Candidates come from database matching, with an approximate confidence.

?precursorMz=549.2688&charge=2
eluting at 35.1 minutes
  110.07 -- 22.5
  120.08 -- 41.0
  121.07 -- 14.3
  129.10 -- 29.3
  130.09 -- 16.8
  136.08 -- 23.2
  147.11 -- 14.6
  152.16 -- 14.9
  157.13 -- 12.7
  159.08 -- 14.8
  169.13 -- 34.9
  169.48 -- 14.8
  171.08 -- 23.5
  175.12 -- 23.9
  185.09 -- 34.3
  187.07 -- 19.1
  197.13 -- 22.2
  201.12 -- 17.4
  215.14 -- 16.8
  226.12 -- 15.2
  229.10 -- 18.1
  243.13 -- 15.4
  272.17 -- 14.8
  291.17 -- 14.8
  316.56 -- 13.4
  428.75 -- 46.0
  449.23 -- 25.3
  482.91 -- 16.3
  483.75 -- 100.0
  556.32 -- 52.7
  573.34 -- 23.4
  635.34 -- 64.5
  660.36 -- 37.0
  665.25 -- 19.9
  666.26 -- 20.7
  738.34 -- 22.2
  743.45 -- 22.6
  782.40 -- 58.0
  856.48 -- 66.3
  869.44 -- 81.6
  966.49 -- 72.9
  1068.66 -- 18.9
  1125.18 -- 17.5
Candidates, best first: {"MPSFSVSASGK": "near certain, 99%"}
Modified residues: none
Error: +0.7 ppm
Matched intensity: 46%
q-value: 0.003
Precursor neutral mass: 1096.523 Da
Peak annotations: 120.08: imm. F | 129.10: y1-H2O+ | 130.09: y1-NH3+ | 147.11: y1+ | 159.08: internal SA | 185.09: internal PS | 229.10: b2+ | 291.17: y3+ | 449.23: y5+ | 483.75: y10++ | 635.34: y7+ | 782.40: y8+ | 869.44: y9+ | 966.49: y10+

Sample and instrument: Sample origin: Rattus norvegicus. The study profiles the proteins in two decellularized rat-derived scaffolds to judge their capacity to induce vascular regeneration as vascular grafts. It compares a decellularized polycaprolactone fiber skeleton reinforced biotube with decellularized thoracic artery using label-free proteomics. Digestion of the proteins employed trypsin. Spectra from Orbitrap Fusion, fragmentation method HCD.